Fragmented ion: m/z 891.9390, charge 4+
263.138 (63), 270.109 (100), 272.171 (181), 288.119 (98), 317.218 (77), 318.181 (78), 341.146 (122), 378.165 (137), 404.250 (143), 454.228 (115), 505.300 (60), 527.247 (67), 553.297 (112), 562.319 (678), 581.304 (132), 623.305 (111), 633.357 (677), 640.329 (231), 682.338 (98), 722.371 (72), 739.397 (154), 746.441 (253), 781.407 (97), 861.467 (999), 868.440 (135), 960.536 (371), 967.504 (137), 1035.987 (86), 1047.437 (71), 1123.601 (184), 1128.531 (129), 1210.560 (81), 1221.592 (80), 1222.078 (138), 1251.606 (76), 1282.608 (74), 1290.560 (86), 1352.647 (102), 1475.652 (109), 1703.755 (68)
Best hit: VSPENLVEVGEEIVADHYFEGQYVDIAGTSIGK (almost certain)
Matched intensity: 78% | Bond coverage: 16 of 32 | Protein: Large ribosomal subunit protein uL3 (rplC, A1B027) | Residues: 86-118 | Organism: Paracoccus denitrificans | Neutral mass: 3563.727 Da
Peaks accounted for: 317.218 y3, 404.250 y4, 505.300 y5, 562.319 y6, 633.357 y7, 746.441 y8, 861.467 y9, 960.536 y10, 1123.601 y11, 1035.987 y19^2+, 527.247 b5, 640.329 b6, 739.397 b7, 868.440 b8, 967.504 b9, 1282.608 b12, 1352.647 b24^2+, 553.297 y11-H2O^2+, 623.305 b6-NH3, 722.371 b7-NH3, 263.138 YV internal, 341.146 PEN internal, 378.165 YVD internal, 454.228 PENL internal, 682.338 PENLVE internal

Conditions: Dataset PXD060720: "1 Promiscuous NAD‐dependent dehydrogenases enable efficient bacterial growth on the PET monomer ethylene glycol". Species of origin: Paracoccus denitrificans SD1. The sample was digested using trypsin. The spectra come from Orbitrap Exploris 480, and fragmentation was by HCD.